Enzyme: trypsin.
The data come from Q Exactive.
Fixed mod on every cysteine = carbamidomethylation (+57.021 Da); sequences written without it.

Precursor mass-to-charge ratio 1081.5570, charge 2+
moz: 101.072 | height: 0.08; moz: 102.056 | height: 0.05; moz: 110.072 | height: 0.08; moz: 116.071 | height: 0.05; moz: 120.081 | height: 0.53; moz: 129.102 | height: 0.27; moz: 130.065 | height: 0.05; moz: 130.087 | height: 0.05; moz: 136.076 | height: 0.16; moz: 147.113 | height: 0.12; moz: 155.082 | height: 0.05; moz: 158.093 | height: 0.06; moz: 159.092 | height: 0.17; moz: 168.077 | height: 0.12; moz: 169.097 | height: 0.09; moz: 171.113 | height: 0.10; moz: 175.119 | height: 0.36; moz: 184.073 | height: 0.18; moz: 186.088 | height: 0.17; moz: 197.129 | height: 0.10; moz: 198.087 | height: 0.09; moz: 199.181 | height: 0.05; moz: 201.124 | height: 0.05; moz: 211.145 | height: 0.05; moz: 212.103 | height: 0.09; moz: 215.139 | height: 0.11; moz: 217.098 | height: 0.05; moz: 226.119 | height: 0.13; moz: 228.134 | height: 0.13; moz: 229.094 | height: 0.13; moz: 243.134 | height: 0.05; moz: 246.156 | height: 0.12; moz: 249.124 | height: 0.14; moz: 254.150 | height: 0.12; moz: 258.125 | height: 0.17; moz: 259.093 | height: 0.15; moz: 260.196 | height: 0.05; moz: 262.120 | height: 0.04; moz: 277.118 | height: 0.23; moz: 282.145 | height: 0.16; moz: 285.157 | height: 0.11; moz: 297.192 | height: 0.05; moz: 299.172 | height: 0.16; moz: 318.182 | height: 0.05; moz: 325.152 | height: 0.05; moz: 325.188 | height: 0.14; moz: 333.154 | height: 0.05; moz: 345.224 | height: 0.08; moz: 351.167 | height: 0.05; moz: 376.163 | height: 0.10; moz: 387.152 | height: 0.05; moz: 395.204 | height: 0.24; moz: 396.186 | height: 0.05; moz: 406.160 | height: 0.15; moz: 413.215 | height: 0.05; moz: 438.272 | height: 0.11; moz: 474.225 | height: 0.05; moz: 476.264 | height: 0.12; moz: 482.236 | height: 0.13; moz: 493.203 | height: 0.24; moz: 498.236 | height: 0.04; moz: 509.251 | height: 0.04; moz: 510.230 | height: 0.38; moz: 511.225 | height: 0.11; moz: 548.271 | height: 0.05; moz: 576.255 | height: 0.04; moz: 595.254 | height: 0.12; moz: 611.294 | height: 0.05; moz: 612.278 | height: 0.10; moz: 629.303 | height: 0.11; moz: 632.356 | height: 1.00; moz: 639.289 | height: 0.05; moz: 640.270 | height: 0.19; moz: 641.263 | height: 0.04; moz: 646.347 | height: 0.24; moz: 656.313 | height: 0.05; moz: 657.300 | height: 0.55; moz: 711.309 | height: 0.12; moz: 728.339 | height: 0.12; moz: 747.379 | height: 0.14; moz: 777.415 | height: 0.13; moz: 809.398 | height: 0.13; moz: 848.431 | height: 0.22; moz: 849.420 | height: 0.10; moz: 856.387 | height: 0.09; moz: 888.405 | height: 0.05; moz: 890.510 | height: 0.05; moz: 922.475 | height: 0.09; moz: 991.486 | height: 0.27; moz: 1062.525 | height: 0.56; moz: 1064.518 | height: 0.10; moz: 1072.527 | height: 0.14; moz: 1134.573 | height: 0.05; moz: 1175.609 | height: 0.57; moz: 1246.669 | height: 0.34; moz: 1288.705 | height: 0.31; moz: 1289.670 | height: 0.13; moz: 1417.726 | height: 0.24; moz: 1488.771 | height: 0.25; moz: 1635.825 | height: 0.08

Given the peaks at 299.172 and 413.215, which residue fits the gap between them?
The gap is 114.043, which matches asparagine (N), residue mass 114.043.

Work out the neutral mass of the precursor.
Computed: 2161.099 Da. Method: (m/z − 1.00728) × 2.

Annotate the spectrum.
175.119 = y1 +R | 246.156 = y2 +A | 345.224 = y3 +V | 476.264 = y4 +M | 632.356 = y6 +GV | 747.379 = y7 +D | 848.431 = y8 +T | 991.486 = y9 +E(me) | 1062.525 = y10 +A | 1175.609 = y11 +L | 1288.705 = y12 +I | 1417.726 = y13 +E | 1488.771 = y14 +A | 1635.825 = y15 +F | 186.088 = b2 +QG | 299.172 = b3 +L | 413.215 = b4 +N | 168.077 = b2-18 | 282.145 = b3-17 | 395.204 = b4-18 | 396.186 = b4-17 | 509.251 = b5-18 | 510.230 = b5-17 | 656.313 = b6-18 | 657.300 = b6-17 | 728.339 = b7-17 | 856.387 = b8-18 | 101.072 = a1 | 158.093 = a2 | 171.113 = int GL | 215.139 = int EI-28 | 228.134 = int LN | 229.094 = int NN | 243.134 = int EI | 262.120 = int NF | 285.157 = int GLN | 333.154 = int NFA | 376.163 = int NNF | 102.056 = immonium E | 120.081 = immonium F

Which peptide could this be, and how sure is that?
1. QGLNNFAEILAE(me)TDGVMVAR (probable)